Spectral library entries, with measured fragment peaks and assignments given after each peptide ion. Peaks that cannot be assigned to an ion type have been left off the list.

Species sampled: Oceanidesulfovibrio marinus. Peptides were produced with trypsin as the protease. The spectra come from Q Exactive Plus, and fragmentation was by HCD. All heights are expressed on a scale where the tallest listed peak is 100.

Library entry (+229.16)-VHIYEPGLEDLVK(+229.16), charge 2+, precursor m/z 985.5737
```text
* [110.071 11] <Imm-H>
* [136.076 4] <Imm-Y>
* [223.155 11] <int HI-CO>
* [230.170 73] <whole tag>
* [251.150 17] <int HI>
* [301.243 30] <a1>
* [329.238 81] <b1>
* [376.275 91] <y1>
* [414.213 3] <int HIY>
* [438.302 10] <a2>
* [466.297 97] <b2>
* [475.343 22] <y2>
* [512.235 4] <int PGLED>
* [543.255 13] <int HIYE>
* [550.332 4] <y8 2+>
* [551.385 14] <a3>
* [579.380 79] <b3>
* [588.427 66] <y3>
* [691.862 6] <b10 2+>
* [692.361 7] <b10 2+ isotope>
* [703.454 15] <y4>
* [714.452 3] <a4>
* [742.444 38] <b4>
* [821.455 22] <y12 2+>
* [832.497 9] <y5>
* [843.491 11] <a5>
* [871.486 93] <b5>
* [945.580 4] <y6>
* [976.571 11] <precursor-H2O 2+>
* [1002.604 6] <y7>
* [1025.561 3] <b7>
* [1081.634 3] <y8-H2O>
* [1099.655 100] <y8>
* [1138.645 3] <b8>
* [1210.687 7] <y9-H2O>
* [1228.699 18] <y9>
* [1267.683 5] <b9>
* [1382.714 17] <b10>
* [1391.761 48] <y10>
* [1495.795 4] <b11>
* [1504.842 15] <y11>
* [1594.868 9] <b12>
* [1641.905 17] <y12>
```
ID confidence: very high

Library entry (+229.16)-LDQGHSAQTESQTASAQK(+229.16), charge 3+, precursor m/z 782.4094
```text
* [101.071 7] <Imm-Q>
* [110.071 10] <Imm-H>
* [159.076 3] <int SA>
* [212.103 5] <int QT-H2O>
* [213.087 3] <int TE-H2O>
* [216.098 6] <int SQ>
* [230.113 6] <int QT>
* [230.170 17] <whole tag>
* [231.097 4] <int TE>
* [343.254 6] <b1>
* [376.275 49] <y1>
* [388.181 3] <int SAQT>
* [390.713 25] <b5 2+>
* [425.224 18] <b6-H2O 2+>
* [434.229 35] <b6 2+>
* [446.186 4] <int QTES>
* [458.280 27] <b2>
* [460.742 30] <b7-H2O 2+>
* [469.748 26] <b7 2+>
* [472.772 4] <y7-H2O 2+>
* [487.306 6] <y2-NH3>
* [504.333 53] <y2>
* [524.771 10] <b8-H2O 2+>
* [533.777 64] <b8 2+>
* [575.295 46] <b9-H2O 2+>
* [575.371 48] <y3>
* [584.300 18] <b9 2+>
* [586.337 7] <b3>
* [639.816 29] <b10-H2O 2+>
* [643.361 15] <b4>
* [648.821 50] <b10 2+>
* [662.402 100] <y4>
* [683.333 28] <b11-H2O 2+>
* [692.339 31] <b11 2+>
* [733.439 76] <y5>
* [747.362 23] <b12-H2O 2+>
* [752.424 6] <a5>
* [756.367 25] <b12 2+>
* [776.405 16] <precursor-H2O 3+>
* [780.421 25] <b5>
* [797.886 39] <b13-H2O 2+>
* [806.892 18] <b13 2+>
* [816.476 5] <y6-H2O>
* [833.405 14] <b14-H2O 2+>
* [834.486 61] <y6>
* [839.453 3] <a6>
* [842.407 6] <b14 2+>
* [842.910 7] <b14 2+ isotope>
* [867.449 12] <b6>
* [876.921 11] <b15-H2O 2+>
* [885.923 4] <b15 2+>
* [912.436 5] <b16-H2O 2+>
* [920.478 5] <b7-H2O>
* [938.487 14] <b7>
* [945.521 7] <y7-NH3>
* [962.545 16] <y7>
* [1031.566 4] <y8-H2O>
* [1032.554 4] <y8-NH3>
* [1049.577 32] <y8>
* [1066.543 11] <b8>
* [1160.605 3] <y9-H2O>
* [1161.597 3] <y9-NH3>
* [1178.620 15] <y9>
* [1279.667 13] <y10>
* [1296.637 8] <b10>
```
ID confidence: very high

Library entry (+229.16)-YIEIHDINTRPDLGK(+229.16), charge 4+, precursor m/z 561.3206
```text
* [102.055 5] <Imm-E>
* [110.071 97] <Imm-H>
* [136.075 18] <Imm-Y>
* [185.092 2] <int PD-CO>
* [213.086 3] <int PD>
* [223.155 2] <int IH-CO>
* [230.170 16] <whole tag>
* [251.150 9] <int IH>
* [253.092 13] <int HD>
* [366.177 4] <int IHD>
* [376.275 18] <y1>
* [379.733 4] <y5 2+>
* [393.232 8] <b1>
* [433.296 11] <y2>
* [443.254 15] <b5 2+>
* [478.322 2] <a2>
* [495.606 2] <b10 3+>
* [495.940 3] <b10 3+ isotope>
* [498.945 46] <y11 3+>
* [500.768 34] <b6 2+>
* [506.317 15] <b2>
* [508.306 5] <y7 2+>
* [536.639 11] <y12 3+>
* [546.380 22] <y3>
* [556.817 8] <precursor-H2O 4+>
* [557.067 8] <precursor-NH3 4+>
* [557.314 9] <b7 2+>
* [565.328 27] <y8 2+>
* [607.362 6] <a3>
* [614.330 3] <b8 2+>
* [617.349 3] <y14 3+>
* [621.871 51] <y9 2+>
* [635.359 80] <b3>
* [670.874 3] <y10-NH3 2+>
* [679.384 100] <y10 2+>
* [720.449 5] <a4>
* [734.392 3] <b10-NH3 2+>
* [747.913 23] <y11 2+>
* [748.443 43] <b4>
* [758.460 12] <y5>
```
ID confidence: very high

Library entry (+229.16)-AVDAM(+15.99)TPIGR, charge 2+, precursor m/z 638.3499
```text
* [112.087 1] <Imm-R-NH3>
* [157.108 1] <y1-H2O>
* [158.092 2] <y1-NH3>
* [175.119 13] <y1>
* [215.114 1] <y2-NH3>
* [230.170 12] <whole tag>
* [273.211 2] <a1>
* [301.207 7] <b1>
* [372.280 4] <a2>
* [400.275 6] <b2>
* [425.250 2] <y4-NH3>
* [442.277 3] <y4>
* [487.308 2] <a3>
* [515.302 20] <b3>
* [526.297 3] <y5-NH3>
* [586.338 3] <b4>
* [606.351 100] <precursor-CH4SO 2+>
* [629.349 3] <precursor-H2O 2+>
* [697.399 11] <y7-CH4SO>
* [761.397 7] <y7>
* [770.422 2] <b6-CH4SO>
* [812.425 3] <y8-CH4SO>
* [834.423 2] <b6>
* [876.423 2] <y8>
* [911.494 2] <y9-CH4SO>
```
ID confidence: very high